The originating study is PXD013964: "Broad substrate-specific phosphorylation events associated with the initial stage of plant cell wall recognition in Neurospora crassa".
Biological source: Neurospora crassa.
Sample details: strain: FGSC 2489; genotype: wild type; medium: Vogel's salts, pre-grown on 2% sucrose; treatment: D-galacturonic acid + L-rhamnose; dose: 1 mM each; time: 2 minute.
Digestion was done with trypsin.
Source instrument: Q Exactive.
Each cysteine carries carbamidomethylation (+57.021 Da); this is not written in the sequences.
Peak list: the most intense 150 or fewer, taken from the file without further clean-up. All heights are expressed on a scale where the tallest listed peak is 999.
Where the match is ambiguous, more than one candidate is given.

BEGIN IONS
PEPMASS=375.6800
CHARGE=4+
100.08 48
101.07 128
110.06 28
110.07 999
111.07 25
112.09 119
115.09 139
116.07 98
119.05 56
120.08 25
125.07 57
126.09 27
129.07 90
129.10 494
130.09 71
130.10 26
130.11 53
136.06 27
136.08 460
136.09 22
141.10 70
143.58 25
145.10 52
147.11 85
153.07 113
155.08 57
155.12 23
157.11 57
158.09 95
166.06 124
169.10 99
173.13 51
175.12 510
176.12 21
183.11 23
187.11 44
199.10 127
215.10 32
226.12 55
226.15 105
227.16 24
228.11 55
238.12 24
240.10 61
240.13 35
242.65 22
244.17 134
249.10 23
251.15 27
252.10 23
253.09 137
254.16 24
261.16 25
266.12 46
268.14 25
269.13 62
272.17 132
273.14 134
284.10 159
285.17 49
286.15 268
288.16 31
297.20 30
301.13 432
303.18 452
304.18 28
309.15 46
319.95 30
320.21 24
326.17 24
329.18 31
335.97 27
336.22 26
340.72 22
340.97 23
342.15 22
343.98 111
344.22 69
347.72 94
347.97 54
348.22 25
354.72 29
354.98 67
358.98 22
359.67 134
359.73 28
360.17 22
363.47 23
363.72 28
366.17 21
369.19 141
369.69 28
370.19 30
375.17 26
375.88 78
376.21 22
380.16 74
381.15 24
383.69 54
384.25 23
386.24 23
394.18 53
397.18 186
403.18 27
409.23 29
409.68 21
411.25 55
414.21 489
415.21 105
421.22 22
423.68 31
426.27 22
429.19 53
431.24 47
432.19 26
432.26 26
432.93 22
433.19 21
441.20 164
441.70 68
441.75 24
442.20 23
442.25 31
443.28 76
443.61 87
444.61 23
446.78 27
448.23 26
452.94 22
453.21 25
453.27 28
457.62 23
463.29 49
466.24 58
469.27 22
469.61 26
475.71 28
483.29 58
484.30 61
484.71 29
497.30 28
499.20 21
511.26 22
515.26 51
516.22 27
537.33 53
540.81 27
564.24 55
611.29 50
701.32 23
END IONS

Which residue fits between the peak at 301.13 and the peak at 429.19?
The gap amounts to 128.06; the matching residue is glutamine (Q) at residue mass 128.06.

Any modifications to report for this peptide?
No modifications to list.

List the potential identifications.
1) YHQSLHDSTQQR, probability 0.99

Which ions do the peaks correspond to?
101.07: immonium Q | 110.07: immonium H | 111.07: immonium H 13C | 112.09: immonium R-NH3 | 136.08: immonium Y | 143.58: y2-NH3 2+ | 157.11: y1-H2O | 158.09: y1-NH3 | 175.12: y1 | 176.12: y1 13C | 251.15: internal-LH | 253.09: internal-HD | 266.12: internal-HQ | 273.14: a2 | 285.17: y2-H2O | 286.15: y2-NH3 | 301.13: b2 | 303.18: y2 | 304.18: y2 13C | 329.18: internal-QSL | 383.69: b6 2+ | 414.21: y3-NH3 | 415.21: y3-NH3 13C | 429.19: b3 | 431.24: y3 | 432.19: b7-H2O 2+ | 441.20: b7 2+ | 441.70: b7 2+ 13C | 442.20: b7 2+ 13C2 | 466.24: internal-HQSL | 475.71: b8-H2O 2+ | 484.71: b8 2+ | 515.26: y4-NH3 | 516.22: b4 | 611.29: b5-H2O

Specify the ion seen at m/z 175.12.
For m/z 175.12, the assignment is y1: the last residue (R), charge 1+.